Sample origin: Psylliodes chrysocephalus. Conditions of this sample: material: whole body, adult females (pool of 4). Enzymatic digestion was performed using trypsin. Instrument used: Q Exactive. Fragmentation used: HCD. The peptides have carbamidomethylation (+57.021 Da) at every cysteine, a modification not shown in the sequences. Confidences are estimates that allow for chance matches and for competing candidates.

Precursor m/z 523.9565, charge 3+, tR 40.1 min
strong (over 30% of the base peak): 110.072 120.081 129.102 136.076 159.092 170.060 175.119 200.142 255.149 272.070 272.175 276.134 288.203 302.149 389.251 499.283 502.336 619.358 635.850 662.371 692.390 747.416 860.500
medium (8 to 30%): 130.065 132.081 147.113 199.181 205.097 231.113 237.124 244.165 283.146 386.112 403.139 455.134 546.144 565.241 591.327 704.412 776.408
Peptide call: WLATTHLQPLYAR
Estimated probability: 99%
Calculated mass: 1568.8463 Da | Mass error: +0.8 ppm | Matched intensity: 41% | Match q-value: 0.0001
Explained peaks: imm. W (159.092), y5 (619.358), a2 (272.175), y1 (175.119), imm. Y (136.076), y11 2+ (635.850), y6 (747.416), y7 (860.500), y8 2+ (499.283), imm. H (110.072), y12 2+ (692.390), y10-H2O 2+ (591.327)